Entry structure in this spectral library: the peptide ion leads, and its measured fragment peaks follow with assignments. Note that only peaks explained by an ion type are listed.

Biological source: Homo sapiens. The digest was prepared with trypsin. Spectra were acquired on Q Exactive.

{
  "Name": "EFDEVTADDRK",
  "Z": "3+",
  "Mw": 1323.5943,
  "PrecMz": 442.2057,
  "Mz": [120.0812, 183.1132, 201.1237, 217.0820, 245.0771, 249.1234, 259.1083, 263.1030, 302.6563, 303.2141, 353.1800, 374.1349, 392.1459, 402.7143, 418.2416, 458.2331, 515.2529, 524.7488, 533.2694, 586.2920, 604.3060, 687.3401, 705.3534, 804.4221],
  "RelativeIntensity": [7, 2, 3, 5, 15, 3, 5, 2, 3, 7, 11, 5, 2, 6, 22, 9, 5, 4, 28, 3, 48, 11, 100, 27],
  "ion": ["Imm-F", "int. VT-H2O", "int. VT", "int. DE-CO", "int. DE", "a2", "b2-H2O", "int. FD", "y5++", "y2", "y6++", "b3-H2O", "b3", "y7++", "y3", "y8-H2O++", "y4-H2O", "y9++", "y4", "y5-H2O", "y5", "y6-H2O", "y6", "y7"]
}
Est. probability: 99%